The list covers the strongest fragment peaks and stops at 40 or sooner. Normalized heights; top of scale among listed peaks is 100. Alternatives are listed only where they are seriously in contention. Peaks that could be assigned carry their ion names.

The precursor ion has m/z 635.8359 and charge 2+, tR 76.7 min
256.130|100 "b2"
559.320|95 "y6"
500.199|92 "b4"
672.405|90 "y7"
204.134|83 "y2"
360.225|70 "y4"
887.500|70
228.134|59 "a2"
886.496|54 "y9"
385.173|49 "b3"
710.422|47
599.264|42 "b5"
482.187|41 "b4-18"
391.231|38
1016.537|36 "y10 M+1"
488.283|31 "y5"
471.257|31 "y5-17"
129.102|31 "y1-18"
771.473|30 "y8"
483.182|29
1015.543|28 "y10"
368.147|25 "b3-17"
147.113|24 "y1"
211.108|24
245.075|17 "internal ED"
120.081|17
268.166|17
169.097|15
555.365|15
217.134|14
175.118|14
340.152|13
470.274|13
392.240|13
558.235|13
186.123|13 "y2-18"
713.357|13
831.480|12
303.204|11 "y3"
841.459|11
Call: [Formyl]-NIEDVIAQGVGK (prob. 90%)
Mods: formylation on the N-terminus | Chemical formula: C54H91N15O20 | Calculated monoisotopic mass: 1269.6565 Da | Precursor mass error: +0.6 ppm | Intensity explained: 73% | Neutral mass: 1269.657 Da | Order taken from the database: N1-I2

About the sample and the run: Organism of origin: Mus musculus. The proteins had been digested by trypsin. Mass spectrometer used: Orbitrap Fusion.